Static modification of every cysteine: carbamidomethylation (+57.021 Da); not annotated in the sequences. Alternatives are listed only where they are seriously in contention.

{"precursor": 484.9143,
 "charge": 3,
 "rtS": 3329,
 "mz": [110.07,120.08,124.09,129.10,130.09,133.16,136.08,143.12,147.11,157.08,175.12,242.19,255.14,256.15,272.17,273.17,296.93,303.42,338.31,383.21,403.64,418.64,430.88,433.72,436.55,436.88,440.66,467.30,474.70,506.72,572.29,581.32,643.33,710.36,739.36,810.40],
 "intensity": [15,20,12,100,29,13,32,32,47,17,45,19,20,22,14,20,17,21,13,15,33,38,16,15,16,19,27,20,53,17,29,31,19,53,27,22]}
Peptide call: RMGLNAAEQFTSK (0.90)
Chemical formula: C61H101N19O20S
Monoisotopic mass: 1451.7191 Da
Mass error: +1.4 ppm
Bond coverage: 4 of 12
Protein's organism: Bacillus atrophaeus
Neutral mass: 1451.721 Da
Identified fragments: 120.08: Imm-F, 129.10: y1-H2O, 130.09: y1-NH3, 147.11: y1, 572.29: b5, 643.33: b6, 739.36: y6, 810.40: y7

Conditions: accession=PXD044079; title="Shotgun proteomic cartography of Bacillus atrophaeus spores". The sample is from Bacillus atrophaeus ATCC 9372. Experimental condition: strain: ATCC 9372; material: spores; extract: SDS-PAGE single band, trypsin digest. Proteins were proteolysed with trypsin. Instrument used: Q Exactive HF.